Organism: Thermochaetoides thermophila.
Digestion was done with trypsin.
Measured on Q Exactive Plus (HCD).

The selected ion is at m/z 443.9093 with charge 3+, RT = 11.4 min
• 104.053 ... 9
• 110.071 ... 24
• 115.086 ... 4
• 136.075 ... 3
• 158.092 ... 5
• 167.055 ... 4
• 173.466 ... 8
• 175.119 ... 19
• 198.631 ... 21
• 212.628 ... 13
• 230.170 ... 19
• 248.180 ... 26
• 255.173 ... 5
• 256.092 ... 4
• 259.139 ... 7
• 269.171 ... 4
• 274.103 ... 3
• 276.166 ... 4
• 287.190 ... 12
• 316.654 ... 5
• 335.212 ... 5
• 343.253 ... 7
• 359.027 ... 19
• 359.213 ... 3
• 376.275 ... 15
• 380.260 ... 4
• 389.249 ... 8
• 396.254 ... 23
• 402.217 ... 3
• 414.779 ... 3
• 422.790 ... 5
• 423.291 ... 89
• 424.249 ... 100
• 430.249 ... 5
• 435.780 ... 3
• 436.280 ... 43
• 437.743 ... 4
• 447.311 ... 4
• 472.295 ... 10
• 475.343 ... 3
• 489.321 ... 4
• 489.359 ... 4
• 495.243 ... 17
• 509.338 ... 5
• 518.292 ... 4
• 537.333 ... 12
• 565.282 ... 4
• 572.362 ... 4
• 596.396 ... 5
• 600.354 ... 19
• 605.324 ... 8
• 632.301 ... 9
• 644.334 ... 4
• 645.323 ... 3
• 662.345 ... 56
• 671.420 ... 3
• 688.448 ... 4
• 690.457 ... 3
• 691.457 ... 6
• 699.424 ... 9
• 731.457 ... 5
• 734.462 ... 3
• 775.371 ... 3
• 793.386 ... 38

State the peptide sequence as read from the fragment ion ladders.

Given a precursor m/z of 443.9093 and a charge of 3+, the neutral mass equals 1328.706 Da.

y fragments, read from the C-terminus, starting with one water and one proton (19.018):
y1 175.119: +156.101 = R
y2 276.166: +101.047 = T
y3 389.249: +113.083 = L/I
y4 518.292: +129.043 = E
y5 605.324: +87.032 = S
y6 662.345: +57.021 = G
y7 793.386: +131.041 = M
Last y ion to MH+: 536.33 = a stretch of undetermined residues

The b series goes from the N-terminus, and its starting value is a proton (1.007):
b1 287.190: +286.183 = G with the terminal +229.16
b2 424.249: +137.059 = H
b3 537.333: +113.084 = L/I

Sequence matched: (tmt)-GHIMGSEITR (theoretical mass 1328.707 Da). The ladders do not distinguish L from I.

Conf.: 0.99
Marked peaks: 175.119 (y1) | 276.166 (y2) | 389.249 (y3) | 518.292 (y4) | 605.324 (y5) | 662.345 (y6) | 793.386 (y7) | 287.190 (b1) | 424.249 (b2) | 212.628 (b2++) | 537.333 (b3) | 269.171 (b3++) | 158.092 (y1-NH3) | 259.139 (y2-NH3) | 644.334 (y6-H2O) | 645.323 (y6-NH3) | 775.371 (y7-H2O) | 396.254 (a2) | 509.338 (a3) | 256.092 (int(GSE-H2O)) | 274.103 (int(GSE)) | 104.053 (immonium M) | 110.071 (immonium H) | 230.170 (intact tag)